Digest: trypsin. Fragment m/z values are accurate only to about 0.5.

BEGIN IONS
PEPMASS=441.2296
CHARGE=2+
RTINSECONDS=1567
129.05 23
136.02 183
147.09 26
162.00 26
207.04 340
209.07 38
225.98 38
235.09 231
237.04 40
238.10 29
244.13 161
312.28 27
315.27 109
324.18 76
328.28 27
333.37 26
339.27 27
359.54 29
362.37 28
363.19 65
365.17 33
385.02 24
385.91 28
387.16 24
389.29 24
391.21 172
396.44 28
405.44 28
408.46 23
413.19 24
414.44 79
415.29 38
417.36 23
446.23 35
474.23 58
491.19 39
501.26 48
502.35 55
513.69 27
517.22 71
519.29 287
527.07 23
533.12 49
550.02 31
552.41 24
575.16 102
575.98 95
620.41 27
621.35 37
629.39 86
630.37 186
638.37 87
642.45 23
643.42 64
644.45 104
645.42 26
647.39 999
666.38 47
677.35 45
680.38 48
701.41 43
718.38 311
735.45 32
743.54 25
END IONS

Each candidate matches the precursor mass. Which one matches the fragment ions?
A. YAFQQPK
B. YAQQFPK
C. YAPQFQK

YAQQFPK (B). In terms of matched b and y ions, the counts are 9 for A, 13 for B and 8 for C.

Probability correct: 0.99
Ion assignments:
147.09 → y1
207.04 → a2
235.09 → b2
244.13 → y2
363.19 → b3
391.21 → y3
474.23 → b4-NH3
491.19 → b4
519.29 → y4
621.35 → b5-NH3
629.39 → y5-H2O
630.37 → y5-NH3
638.37 → b5
647.39 → y5
718.38 → y6
735.45 → b6